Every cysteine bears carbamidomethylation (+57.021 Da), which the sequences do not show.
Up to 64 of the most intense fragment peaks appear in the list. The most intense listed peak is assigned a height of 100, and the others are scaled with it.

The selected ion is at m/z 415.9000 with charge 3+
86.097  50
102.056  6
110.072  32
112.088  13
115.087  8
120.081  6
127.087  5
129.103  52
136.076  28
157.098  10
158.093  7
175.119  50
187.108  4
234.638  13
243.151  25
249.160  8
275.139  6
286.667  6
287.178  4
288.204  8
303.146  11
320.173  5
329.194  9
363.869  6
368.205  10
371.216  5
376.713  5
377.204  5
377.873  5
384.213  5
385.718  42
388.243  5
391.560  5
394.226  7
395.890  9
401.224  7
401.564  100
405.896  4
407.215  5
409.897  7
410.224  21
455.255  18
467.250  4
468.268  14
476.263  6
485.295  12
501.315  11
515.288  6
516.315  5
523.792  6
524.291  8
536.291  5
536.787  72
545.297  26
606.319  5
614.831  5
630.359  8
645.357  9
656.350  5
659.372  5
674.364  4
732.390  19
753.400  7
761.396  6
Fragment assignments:
175.119	y1 +R
388.243	y3 +GR
485.295	y4 +P
243.151	y4^2
286.667	y5^2 +S
385.718	y7^2 +PT
545.297	y9^2 +YR
363.869	y9^3
157.098	b1 +(carb)-L
476.263	b3 +YR
674.364	b5 +PT
761.396	b6 +S
536.291	b9^2 +PGR
158.093	y1-17
371.216	y3-17
468.268	y4-17
234.638	y4-17^2
753.400	y7-17
376.713	y7-18^2
377.204	y7-17^2
455.255	y8-17^2
536.787	y9-17^2
656.350	b5-18
129.103	a1
409.897	precursor-18^3
410.224	precursor-17^3
320.173	YR internal
86.097	immonium L/I
112.088	immonium R-17
136.076	immonium Y
Best hit: (carb)-LYRPTSPGRR
Confidence: strong
PTMs: carbamylation on the N-terminus; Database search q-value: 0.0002; From protein: Large ribosomal subunit protein uL2 (rplB, A0A0S4KQJ1); Taxon: Candidatus Nitrospira; Order not shown by the fragments: Y2-R3, P4-T5, G8-R9

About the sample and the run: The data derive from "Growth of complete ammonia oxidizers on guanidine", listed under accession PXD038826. The sample was taken from Candidatus Nitrospira inopinata. Digestion enzyme: trypsin. Setup: Q Exactive HF, HCD.